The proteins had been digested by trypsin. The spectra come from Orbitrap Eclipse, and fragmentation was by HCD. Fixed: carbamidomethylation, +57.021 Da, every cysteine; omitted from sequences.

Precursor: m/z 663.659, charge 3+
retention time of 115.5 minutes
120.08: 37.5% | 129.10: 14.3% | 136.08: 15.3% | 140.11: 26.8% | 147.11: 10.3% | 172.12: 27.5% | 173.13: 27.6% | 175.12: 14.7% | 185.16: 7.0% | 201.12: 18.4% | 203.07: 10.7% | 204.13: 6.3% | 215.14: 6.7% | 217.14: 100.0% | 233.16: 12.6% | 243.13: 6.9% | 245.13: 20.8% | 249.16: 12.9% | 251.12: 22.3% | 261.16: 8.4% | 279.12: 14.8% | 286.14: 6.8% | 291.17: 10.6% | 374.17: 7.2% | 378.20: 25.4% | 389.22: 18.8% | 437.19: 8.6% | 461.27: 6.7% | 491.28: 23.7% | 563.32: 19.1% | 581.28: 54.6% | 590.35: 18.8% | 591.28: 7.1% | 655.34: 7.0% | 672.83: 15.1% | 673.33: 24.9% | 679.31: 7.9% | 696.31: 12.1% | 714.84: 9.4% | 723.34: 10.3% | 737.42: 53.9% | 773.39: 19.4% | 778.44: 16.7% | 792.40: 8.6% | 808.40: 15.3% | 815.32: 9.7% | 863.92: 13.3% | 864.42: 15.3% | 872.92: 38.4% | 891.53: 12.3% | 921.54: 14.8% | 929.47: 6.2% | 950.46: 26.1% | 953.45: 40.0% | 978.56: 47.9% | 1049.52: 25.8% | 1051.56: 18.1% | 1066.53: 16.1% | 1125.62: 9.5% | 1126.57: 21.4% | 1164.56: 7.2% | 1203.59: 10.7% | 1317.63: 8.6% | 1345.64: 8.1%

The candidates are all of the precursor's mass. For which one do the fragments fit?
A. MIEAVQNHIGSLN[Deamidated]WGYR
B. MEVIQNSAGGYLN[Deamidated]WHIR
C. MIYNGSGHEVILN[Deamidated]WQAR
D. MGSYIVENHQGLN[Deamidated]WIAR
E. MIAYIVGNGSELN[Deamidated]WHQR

Option A.

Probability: 99%
Peaks accounted for: 175.12: y1; 581.28: y4; 696.31: y5; 953.45: y8; 1066.53: y9; 1203.59: y10; 1317.63: y11; 808.40: y14++; 872.92: y15++; 929.47: y16++; 245.13: b2; 374.17: b3; 714.84: y12-NH3++; 863.92: y15-H2O++; 864.42: y15-NH3++; 217.14: a2; 136.08: immonium Y